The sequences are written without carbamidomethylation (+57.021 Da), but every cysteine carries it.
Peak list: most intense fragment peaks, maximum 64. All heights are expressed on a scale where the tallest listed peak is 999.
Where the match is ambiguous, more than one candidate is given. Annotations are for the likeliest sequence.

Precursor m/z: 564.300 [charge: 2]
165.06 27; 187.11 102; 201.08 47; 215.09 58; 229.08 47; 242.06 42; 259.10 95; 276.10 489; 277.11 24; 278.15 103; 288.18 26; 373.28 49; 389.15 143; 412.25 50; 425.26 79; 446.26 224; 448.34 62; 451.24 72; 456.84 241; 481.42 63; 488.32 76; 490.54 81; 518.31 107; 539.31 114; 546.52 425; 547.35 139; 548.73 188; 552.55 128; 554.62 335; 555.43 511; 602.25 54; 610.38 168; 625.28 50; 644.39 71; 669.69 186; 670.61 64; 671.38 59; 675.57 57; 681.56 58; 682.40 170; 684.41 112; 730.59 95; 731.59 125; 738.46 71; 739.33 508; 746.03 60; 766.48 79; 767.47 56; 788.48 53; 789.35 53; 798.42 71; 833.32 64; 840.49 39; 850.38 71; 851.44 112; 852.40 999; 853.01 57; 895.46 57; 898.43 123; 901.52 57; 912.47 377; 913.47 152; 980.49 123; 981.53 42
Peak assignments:
278.15	y2+
425.26	y3+
539.31	y4+
610.38	y5+
739.33	y6+
852.40	y7+
980.49	y8+
276.10	b2+
389.15	b3+
518.31	b4+
850.38	b7+
259.10	b2-NH3+
833.32	b7-NH3+
555.43	prec-H2O++
981.53	y8+ 13C
First choice: FQIEANFPR[Label:13C(6)] - confident
Mods: a heavy SILAC label on R9; Elemental formula: C46[13C]6H76N14O14; Calculated monoisotopic mass: 1126.5867 Da; Share of listed intensity explained: 42%; Cleavages seen: 7 of 8; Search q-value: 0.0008; From protein: FAS-associated factor 2 (FAF2, Q96CS3); Location: 401-409; Taxon: Homo sapiens; Precursor neutral mass: 1126.585 Da; Residues the ladder does not order: P8-R9

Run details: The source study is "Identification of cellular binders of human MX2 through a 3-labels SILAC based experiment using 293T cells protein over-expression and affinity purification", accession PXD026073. Taxonomy: Homo sapiens. The sample: strain: 293T; material: cell lysate; extract: streptavidin affinity purification. Digestion: trypsin. Run on LTQ Orbitrap Velos. The fragment scans are low resolution (about ±0.5 m/z).